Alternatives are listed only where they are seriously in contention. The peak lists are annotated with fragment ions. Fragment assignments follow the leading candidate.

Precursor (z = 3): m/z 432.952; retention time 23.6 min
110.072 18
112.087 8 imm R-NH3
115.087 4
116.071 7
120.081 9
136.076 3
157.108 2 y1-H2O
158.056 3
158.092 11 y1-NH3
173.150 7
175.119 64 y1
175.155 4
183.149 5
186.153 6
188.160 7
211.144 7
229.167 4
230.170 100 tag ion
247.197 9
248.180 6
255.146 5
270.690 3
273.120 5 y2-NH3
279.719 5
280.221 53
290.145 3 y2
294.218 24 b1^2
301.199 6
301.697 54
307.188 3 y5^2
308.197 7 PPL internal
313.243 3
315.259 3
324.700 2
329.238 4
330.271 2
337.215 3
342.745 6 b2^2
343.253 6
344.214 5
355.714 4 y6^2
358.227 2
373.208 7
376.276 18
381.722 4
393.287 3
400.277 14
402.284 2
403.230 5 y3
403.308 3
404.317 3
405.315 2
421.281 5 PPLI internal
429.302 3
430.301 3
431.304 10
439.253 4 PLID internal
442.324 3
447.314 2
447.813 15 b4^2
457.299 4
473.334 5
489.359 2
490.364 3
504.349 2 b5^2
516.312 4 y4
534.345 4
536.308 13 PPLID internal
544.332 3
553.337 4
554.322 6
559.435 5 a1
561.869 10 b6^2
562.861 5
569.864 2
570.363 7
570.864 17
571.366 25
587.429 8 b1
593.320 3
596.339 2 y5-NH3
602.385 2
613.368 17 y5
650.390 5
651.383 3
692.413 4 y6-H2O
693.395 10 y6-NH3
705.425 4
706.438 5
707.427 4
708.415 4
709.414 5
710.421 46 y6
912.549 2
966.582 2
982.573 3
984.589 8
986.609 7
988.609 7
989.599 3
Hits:
  (tmt)-K(tmt)PPLIDR [0.95]
Molecular formula: C54[13C]8H107N13[15N]2O14 | Calculated monoisotopic mass: 1295.8331 Da | Intensity explained: 44% | Backbone bonds with an ion: 6 of 6 | Order not shown by the fragments: none

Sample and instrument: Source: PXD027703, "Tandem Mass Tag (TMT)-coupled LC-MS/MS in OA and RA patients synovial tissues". The sample was taken from Homo sapiens. Experimental condition: run type: fraction series; material: synovial tissue; mixed groups: rheumatoid arthritis pools and osteoarthritis pools; extract: high pH reversed-phase peptide fraction. Proteins were cut into peptides with trypsin. Acquired on Q Exactive with HCD.